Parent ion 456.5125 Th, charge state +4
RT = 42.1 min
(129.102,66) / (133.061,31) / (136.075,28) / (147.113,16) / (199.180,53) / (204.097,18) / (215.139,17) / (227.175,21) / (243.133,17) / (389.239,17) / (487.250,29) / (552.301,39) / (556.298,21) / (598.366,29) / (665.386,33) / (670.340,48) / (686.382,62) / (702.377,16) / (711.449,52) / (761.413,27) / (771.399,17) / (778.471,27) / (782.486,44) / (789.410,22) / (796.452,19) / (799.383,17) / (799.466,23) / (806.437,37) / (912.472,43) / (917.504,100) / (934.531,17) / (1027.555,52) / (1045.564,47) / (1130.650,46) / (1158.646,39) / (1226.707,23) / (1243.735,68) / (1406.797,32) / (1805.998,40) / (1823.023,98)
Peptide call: RRGAFNSKQLLYLEK
Conf.: very strong
Formula: C82H135N25O22; Mass error: -0.3 ppm; Bond coverage: 8 of 14; Order not shown by the fragments: R1-N6, L13-E14
Fragment matches:
ion	m/z
y1	147.113
y3	389.239
y4	552.301
y5	665.386
y6	778.471
b6	702.377
b7	789.410
b8	917.504
b9	1045.564
b10	1158.646
y1-H2O	129.102
b7-H2O	771.399
b9-H2O	1027.555
a7	761.413
a10	1130.650
precursor	1823.023
imm. Y	136.075

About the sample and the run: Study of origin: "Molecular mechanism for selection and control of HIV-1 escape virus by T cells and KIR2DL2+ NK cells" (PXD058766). Species in the dataset: Homo sapiens and Human immunodeficiency virus 1. Recorded for this sample: strain: CD4.221-C*12:02; material: B lymphoblastoid cells; treatment: HIV-1 NL4-3 infection; genotype: virus wild type; time: 3 days post infection; extract: HLA class I peptides (W6/32 immunoprecipitation); fraction: odd fraction pool. Digestion: none; peptides measured without protease treatment. Source instrument: Q Exactive HF.